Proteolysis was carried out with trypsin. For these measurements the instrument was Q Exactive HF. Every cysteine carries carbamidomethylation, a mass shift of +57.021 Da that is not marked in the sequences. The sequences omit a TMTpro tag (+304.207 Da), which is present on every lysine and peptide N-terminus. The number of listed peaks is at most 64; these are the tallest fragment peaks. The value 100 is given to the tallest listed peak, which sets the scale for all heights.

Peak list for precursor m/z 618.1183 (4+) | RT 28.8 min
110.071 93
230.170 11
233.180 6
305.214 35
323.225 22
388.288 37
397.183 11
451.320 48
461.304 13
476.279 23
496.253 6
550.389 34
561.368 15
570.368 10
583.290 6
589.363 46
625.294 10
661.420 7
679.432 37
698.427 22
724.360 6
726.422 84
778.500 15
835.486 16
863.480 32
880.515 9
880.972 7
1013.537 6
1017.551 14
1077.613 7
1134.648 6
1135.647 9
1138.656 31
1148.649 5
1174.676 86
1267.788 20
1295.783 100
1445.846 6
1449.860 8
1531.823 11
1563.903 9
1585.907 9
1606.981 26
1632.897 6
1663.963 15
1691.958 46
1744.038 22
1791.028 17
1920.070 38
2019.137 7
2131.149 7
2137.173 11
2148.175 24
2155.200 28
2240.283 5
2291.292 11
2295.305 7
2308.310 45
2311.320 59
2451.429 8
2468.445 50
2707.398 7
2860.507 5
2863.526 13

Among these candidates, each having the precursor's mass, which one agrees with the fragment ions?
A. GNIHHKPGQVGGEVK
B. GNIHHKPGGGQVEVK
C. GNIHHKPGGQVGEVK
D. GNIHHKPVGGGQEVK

GNIHHKPGGGQVEVK, candidate B. Totals of matched b and y ions: 16 for A, 19 for B, 16 for C and 15 for D.

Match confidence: almost certain, 99%
Peaks accounted for: 1295.78 (b6) | 110.07 (immonium H) | 1174.68 (y9) | 726.42 (b4) | 451.32 (y1) | 1691.96 (b11) | 589.36 (b3) | 1920.07 (b13) | 679.43 (y3) | 305.21 (intact tag) | 550.39 (y2) | 863.48 (b5) | 1606.98 (y10) | 476.28 (b2) | 698.43 (a4) | 1744.04 (y11) | 1267.79 (a6) | 1791.03 (b12) | 835.49 (a5) | 561.37 (a3) | 778.50 (y4) | 1663.96 (a11) | 397.18 (int PGGGQ) | 570.37 (int HK) | 1563.90 (b10) | 1449.86 (b8) | 1077.61 (y8) | 2019.14 (b14) | 661.42 (y3-H2O) | 496.25 (int PGGGQV)